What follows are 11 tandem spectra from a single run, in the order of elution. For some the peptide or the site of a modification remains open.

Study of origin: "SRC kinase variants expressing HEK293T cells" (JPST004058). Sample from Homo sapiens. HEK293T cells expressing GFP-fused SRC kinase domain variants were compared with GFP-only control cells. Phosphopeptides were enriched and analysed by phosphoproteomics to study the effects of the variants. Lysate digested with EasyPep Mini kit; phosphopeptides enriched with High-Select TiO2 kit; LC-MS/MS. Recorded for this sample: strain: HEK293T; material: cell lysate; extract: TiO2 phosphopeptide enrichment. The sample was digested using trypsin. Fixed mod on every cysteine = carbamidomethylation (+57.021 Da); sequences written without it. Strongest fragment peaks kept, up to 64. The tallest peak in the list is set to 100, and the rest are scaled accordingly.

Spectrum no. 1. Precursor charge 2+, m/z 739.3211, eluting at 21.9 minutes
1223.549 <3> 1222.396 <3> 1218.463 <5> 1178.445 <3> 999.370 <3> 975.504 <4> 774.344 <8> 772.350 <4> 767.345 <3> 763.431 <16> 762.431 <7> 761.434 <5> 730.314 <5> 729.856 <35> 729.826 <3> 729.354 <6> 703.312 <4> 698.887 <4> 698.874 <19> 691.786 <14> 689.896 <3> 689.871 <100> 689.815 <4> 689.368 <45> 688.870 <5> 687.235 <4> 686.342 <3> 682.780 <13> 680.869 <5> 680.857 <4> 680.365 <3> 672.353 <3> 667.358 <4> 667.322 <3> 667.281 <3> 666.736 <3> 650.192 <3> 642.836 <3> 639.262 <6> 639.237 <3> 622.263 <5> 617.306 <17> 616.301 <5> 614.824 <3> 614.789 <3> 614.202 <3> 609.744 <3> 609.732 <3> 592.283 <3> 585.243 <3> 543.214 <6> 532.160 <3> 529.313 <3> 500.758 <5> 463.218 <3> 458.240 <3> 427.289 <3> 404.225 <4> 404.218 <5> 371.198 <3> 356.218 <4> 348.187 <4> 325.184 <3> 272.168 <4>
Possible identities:
1) ISVY[Phospho]YNEASSHK (prob. 85%)
2) ISVYY[Phospho]NEASSHK (prob. 5%)
The doubt is over which residue is modified.
Modified residues: phosphorylation on Y4 | Protein match: Tubulin beta-3 chain (TUBB3, Q13509) | Stretches of unproven order: N6-A8, S10-K12
Peak labels for the first candidate: 371.198 (y3) | 458.240 (y4) | 772.350 (y7) | 1178.445 (y9) | 639.262 (y10(2+)) | 682.780 (y11(2+)) | 543.214 (b4) | 730.314 (parent-H2O(2+))

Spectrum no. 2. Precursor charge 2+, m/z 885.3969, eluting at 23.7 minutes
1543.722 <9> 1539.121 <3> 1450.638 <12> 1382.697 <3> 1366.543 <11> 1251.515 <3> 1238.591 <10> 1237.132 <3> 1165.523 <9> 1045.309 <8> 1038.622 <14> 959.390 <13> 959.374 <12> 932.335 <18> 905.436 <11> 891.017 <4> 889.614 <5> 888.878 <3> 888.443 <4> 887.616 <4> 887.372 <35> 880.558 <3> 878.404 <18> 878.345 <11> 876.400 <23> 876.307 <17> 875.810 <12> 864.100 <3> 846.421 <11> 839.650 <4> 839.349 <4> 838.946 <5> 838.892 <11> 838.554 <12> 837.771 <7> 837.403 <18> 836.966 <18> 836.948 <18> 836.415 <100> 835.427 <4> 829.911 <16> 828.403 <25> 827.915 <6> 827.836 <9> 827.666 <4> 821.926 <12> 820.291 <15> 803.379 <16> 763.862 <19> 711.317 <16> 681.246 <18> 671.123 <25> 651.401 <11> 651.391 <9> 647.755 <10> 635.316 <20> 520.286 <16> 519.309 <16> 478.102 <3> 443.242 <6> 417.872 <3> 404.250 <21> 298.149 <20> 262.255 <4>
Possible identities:
1) RGPQLVCT[Phospho]GSDDGTVK (prob. 45%)
2) RGPQLVCTGS[Phospho]DDGTVK (prob. 40%)
The doubt is over which residue is modified.
Protein match: U5 small nuclear ribonucleoprotein 40 kDa protein (SNRNP40, Q96DI7)
Peak labels for the first candidate: 404.250 (y4) | 959.374 (y9) | 651.391 (b6) | 1251.515 (b11) | 1366.543 (b12) | 836.415 (parent-H3PO4(2+))

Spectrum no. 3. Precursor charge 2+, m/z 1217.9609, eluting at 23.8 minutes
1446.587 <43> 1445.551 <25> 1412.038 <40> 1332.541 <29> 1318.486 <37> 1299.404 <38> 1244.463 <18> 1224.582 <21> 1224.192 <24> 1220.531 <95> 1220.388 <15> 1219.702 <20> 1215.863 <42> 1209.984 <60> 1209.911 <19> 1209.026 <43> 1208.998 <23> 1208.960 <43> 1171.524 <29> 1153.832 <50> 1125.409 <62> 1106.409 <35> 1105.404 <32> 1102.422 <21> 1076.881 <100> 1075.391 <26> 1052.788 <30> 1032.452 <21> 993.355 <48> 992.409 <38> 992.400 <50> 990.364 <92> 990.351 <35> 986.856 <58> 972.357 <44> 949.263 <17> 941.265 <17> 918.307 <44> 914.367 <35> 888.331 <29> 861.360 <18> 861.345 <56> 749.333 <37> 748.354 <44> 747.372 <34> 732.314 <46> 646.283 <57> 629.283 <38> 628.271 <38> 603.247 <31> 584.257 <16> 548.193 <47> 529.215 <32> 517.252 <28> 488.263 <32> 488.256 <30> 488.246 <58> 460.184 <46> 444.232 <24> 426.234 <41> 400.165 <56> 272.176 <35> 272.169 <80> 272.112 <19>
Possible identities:
1) VSVCAETY[Phospho]NPDEEEEDTDPR (prob. 90%)
Modified residues: phosphorylation on Y8 | Protein match: cAMP-dependent protein kinase type II-alpha regulatory subunit (PRKAR2A, P13861) | Stretches of unproven order: V1-V3, C4-A5, T7-Y8, N9-E12, E15-D16, T17-D18, P19-R20
Peak labels: 272.169 (y2) | 488.246 (y4) | 732.314 (y6) | 861.360 (y7) | 1075.391 (y17(2+)) | 517.252 (b5) | 646.283 (b6) | 990.364 (b8) | 1445.551 (b12) | 1102.422 (y9-NH3) | 986.856 (y16-NH3(2+)) | 628.271 (b6-H2O) | 972.357 (b8-H2O) | 1208.960 (parent-H2O(2+)) | 460.184 (internal VCAE)

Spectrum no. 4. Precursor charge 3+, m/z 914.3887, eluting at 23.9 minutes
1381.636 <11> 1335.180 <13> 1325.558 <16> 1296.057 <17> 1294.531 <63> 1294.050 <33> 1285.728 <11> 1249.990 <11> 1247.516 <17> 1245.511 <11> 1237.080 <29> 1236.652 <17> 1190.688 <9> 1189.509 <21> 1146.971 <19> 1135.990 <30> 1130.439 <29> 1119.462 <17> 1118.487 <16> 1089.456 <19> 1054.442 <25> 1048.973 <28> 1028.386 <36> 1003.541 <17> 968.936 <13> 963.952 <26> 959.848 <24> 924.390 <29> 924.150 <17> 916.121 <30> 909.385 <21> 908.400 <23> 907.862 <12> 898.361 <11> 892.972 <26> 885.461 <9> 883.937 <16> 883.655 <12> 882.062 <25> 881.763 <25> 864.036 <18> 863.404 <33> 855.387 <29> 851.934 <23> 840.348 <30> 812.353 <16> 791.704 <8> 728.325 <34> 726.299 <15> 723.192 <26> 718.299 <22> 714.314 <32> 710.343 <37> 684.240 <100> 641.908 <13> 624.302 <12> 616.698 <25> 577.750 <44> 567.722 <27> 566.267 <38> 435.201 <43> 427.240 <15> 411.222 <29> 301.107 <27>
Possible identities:
1) GPPPTDPY[Phospho]GRPPPYDRGDY[Phospho]GPPGR (prob. 50%)
2) GPPPT[Phospho]DPYGRPPPYDRGDY[Phospho]GPPGR (prob. 40%)
The doubt is over which residue is modified.
Protein match: Cleavage and polyadenylation specificity factor subunit 6 (CPSF6, Q16630)
Peak labels for the first candidate: 726.299 (y6) | 898.361 (y8) | 1054.442 (y9) | 812.353 (y14(2+)) | 1245.511 (y21(2+)) | 1294.050 (y22(2+)) | 1118.487 (b10) | 908.400 (parent-H2O(3+))

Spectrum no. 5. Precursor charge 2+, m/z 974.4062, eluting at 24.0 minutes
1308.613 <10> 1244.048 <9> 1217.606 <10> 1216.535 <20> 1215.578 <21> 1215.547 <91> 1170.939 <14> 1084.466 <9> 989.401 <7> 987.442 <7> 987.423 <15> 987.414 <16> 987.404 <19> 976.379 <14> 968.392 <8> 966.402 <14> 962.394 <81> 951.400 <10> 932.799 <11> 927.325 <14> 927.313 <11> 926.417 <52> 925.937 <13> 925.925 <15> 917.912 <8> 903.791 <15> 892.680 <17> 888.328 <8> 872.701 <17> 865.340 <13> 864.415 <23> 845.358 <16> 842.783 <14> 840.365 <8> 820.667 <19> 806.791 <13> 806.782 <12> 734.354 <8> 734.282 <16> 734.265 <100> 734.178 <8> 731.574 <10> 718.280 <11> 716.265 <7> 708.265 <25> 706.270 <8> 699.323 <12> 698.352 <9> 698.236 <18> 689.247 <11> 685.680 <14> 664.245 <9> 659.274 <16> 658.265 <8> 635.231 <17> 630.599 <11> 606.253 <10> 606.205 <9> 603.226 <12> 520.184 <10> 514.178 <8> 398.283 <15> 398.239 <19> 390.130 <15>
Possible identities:
1) MEEESGAPGVPS[Phospho]GNGAPGPK (prob. 90%)
Modified residues: phosphorylation on S12 | Protein match: Heterogeneous nuclear ribonucleoprotein M (HNRNPM, P52272) | Stretches of unproven order: M1-E3, E4-S5, G6-A7, P8-G9, S12-A16, P17-K20
Peak labels: 398.239 (y4) | 390.130 (b3) | 606.205 (b5) | 734.265 (b7) | 888.328 (b9) | 987.404 (b10) | 1084.466 (b11) | 706.270 (a7)

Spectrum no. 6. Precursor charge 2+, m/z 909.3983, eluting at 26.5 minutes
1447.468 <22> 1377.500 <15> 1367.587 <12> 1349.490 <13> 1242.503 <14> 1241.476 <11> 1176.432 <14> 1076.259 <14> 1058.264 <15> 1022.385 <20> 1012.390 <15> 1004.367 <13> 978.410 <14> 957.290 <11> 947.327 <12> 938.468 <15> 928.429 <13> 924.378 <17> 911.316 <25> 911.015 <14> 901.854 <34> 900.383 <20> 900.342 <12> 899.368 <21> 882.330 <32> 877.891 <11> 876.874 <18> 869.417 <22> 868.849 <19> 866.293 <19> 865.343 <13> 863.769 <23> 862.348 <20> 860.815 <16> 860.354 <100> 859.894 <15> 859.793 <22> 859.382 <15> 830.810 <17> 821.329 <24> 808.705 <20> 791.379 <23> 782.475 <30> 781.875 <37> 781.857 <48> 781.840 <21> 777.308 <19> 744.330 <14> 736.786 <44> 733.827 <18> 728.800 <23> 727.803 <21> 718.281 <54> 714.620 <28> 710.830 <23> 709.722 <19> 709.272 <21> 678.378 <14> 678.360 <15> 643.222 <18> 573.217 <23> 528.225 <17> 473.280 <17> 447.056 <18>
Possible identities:
1) [Gln->pyro-Glu]-QERY[Phospho]EIEETETVTK (prob. 60%)
Peak labels: 678.360 (y6) | 882.330 (b6) | 1241.476 (b9) | 777.308 (b12-NH3(2+)) | 900.383 (parent-H2O(2+))

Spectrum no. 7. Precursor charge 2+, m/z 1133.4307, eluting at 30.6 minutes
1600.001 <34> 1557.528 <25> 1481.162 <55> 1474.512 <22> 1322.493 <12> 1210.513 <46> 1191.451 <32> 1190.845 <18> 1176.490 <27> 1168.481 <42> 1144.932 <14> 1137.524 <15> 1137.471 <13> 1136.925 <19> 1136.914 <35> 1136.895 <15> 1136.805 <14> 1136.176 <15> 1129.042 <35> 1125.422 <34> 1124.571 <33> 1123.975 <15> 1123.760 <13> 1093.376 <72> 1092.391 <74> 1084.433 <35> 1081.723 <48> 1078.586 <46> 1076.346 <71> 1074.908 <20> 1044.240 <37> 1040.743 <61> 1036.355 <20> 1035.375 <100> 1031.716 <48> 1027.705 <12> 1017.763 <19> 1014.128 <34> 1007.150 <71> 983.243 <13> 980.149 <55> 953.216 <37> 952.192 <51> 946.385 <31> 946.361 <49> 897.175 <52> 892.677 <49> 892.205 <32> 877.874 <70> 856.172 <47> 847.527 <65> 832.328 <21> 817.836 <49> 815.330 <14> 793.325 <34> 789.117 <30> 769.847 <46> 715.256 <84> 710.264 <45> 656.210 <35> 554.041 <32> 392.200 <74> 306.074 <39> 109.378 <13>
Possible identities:
1) EDEEESLNEVGY[Phospho]DDIGGCR (prob. 90%)
Modified residues: phosphorylation on Y12 | Protein match: Transitional endoplasmic reticulum ATPase (VCP, P55072) | Stretches of unproven order: E1-E5, S6-L7, D13-R19
Peak labels: 1035.375 (y8) | 1092.391 (y9) | 1191.451 (y10) | 817.836 (y14(2+)) | 832.328 (b7) | 946.361 (b8) | 1474.512 (b12) | 1084.433 (parent-H3PO4(2+))

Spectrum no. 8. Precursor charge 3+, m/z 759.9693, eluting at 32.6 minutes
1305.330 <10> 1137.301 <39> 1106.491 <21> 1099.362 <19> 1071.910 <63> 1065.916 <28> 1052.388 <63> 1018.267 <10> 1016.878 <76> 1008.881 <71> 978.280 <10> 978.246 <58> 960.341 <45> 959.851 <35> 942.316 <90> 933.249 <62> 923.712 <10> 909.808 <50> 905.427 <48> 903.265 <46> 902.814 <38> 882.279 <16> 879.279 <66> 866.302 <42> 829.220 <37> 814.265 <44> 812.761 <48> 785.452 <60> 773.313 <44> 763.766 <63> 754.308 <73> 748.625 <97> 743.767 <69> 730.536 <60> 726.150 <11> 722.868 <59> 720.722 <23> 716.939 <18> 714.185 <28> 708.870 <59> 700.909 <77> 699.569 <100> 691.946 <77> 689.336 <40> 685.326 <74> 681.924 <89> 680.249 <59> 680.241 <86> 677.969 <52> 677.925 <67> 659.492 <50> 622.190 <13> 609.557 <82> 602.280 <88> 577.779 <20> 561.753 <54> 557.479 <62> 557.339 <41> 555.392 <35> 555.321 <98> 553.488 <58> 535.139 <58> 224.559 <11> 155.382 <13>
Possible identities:
1) FVINY[Phospho]DY[Phospho]PNSSEDYVHR (prob. 90%)
Modified residues: phosphorylation on Y5 and phosphorylation on Y7 | Protein match: Probable ATP-dependent RNA helicase DDX17 (DDX17, Q92841) | Stretches of unproven order: Y5-Y7, N9-S10, S11-E12, D13-H16
Peak labels: 689.336 (y5) | 905.427 (y7) | 1106.491 (y9) | 602.280 (y10(2+)) | 902.814 (y13(2+)) | 959.851 (y14(2+)) | 677.925 (y15(3+)) | 1065.916 (y16(2+)) | 1052.388 (b16(2+))

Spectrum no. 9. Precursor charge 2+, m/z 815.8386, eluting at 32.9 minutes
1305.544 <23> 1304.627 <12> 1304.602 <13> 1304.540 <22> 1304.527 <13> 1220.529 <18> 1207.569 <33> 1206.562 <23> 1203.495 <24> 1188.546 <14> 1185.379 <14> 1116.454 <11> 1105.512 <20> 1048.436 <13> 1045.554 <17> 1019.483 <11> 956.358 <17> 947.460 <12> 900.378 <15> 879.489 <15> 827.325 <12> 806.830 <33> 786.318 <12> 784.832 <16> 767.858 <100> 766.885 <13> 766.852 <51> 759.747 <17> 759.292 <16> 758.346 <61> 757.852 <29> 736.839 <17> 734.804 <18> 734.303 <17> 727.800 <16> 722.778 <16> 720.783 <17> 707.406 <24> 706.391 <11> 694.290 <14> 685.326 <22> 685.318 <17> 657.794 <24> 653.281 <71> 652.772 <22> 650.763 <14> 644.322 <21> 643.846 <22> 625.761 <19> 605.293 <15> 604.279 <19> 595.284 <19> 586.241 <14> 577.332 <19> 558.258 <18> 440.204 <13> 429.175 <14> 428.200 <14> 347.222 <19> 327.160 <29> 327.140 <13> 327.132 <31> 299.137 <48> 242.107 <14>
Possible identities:
1) YYTSAS[Phospho]GDEMVSLK (prob. 98%)
Modified residues: phosphorylation on S6 | Protein match: Heat shock protein HSP 90-alpha (HSP90AA1, P07900) | Stretches of unproven order: S6-D8, S12-K14
Peak labels: 347.222 (y3) | 577.332 (y5) | 706.391 (y6) | 1116.454 (y10) | 1203.495 (y11) | 1304.540 (y12) | 652.772 (y12(2+)) | 734.303 (y13(2+)) | 327.132 (b2) | 586.241 (b5) | 1185.379 (b10) | 947.460 (y9-H3PO4) | 1105.512 (y11-H3PO4) | 1206.562 (y12-H3PO4) | 685.318 (y13-H3PO4(2+)) | 827.325 (b8-H3PO4) | 956.358 (b9-H3PO4) | 299.137 (a2) | 766.852 (parent-H3PO4(2+)) | 806.830 (parent-H2O(2+)) | 734.804 (y13(2+) M+1) | 1207.569 (y12-H3PO4 M+1) | 1305.544 (y12 M+1)

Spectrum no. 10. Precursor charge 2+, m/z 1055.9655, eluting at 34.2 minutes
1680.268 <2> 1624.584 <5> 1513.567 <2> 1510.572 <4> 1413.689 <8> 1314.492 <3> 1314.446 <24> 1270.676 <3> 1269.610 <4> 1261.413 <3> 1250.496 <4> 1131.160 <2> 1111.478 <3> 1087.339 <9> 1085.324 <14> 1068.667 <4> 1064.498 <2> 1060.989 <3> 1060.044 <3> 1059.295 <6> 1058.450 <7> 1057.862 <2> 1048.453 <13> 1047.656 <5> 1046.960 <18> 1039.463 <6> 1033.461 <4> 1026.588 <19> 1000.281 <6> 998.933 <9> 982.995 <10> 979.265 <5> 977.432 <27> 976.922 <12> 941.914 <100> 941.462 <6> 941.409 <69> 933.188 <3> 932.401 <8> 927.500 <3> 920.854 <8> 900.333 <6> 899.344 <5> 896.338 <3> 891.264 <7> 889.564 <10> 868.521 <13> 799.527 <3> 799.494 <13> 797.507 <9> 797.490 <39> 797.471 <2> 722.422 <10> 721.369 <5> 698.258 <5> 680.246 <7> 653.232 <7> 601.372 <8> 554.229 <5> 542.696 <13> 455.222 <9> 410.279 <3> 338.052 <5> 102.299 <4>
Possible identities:
1) TGAPQY[Phospho]GSY[Phospho]GTAPVNLNIK (prob. 98%)
Modified residues: phosphorylation on Y6 and phosphorylation on Y9 | Protein match: Pre-mRNA 3'-end-processing factor FIP1 (FIP1L1, Q6UN15) | Stretches of unproven order: T1-G2, P4-Q5, G7-S8, G10-T11, P13-V14, L16-K19
Peak labels: 601.372 (y5) | 797.490 (y7) | 868.521 (y8) | 1026.588 (y10) | 1269.610 (y11) | 1413.689 (y13) | 941.409 (y16(2+)) | 976.922 (y17(2+)) | 455.222 (b5) | 698.258 (b6) | 1085.324 (b9) | 1314.446 (b12) | 1510.572 (b14) | 1624.584 (b15) | 932.401 (y16-H2O(2+)) | 680.246 (b6-H2O) | 1046.960 (parent-H2O(2+)) | 941.914 (y16(2+) M+1) | 977.432 (y17(2+) M+1)

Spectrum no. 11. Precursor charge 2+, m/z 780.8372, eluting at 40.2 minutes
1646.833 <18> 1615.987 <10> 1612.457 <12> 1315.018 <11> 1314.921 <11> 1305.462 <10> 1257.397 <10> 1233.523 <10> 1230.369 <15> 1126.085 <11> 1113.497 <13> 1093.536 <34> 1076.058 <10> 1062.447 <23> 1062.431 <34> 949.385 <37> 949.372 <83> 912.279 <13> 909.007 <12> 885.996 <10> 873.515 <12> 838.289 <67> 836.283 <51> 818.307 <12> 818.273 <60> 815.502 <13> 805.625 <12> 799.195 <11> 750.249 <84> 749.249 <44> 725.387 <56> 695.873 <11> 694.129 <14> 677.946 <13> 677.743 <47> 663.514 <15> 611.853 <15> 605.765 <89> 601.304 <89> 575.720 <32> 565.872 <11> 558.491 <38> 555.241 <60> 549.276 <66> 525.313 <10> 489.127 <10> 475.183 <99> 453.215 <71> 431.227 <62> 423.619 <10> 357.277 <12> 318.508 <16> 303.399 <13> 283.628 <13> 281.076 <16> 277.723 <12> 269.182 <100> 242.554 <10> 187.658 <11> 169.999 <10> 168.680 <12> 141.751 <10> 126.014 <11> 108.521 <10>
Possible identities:
1) SYTFLISSDY[Phospho]ER (prob. 90%)
Modified residues: phosphorylation on Y10 | Protein match: Breakpoint cluster region protein (BCR, P11274) | Stretches of unproven order: S1-F4, S8-R12
Peak labels: 749.249 (y5) | 836.283 (y6) | 949.372 (y7) | 475.183 (y7(2+)) | 1062.447 (y8) | 725.387 (b6) | 818.273 (y6-H2O)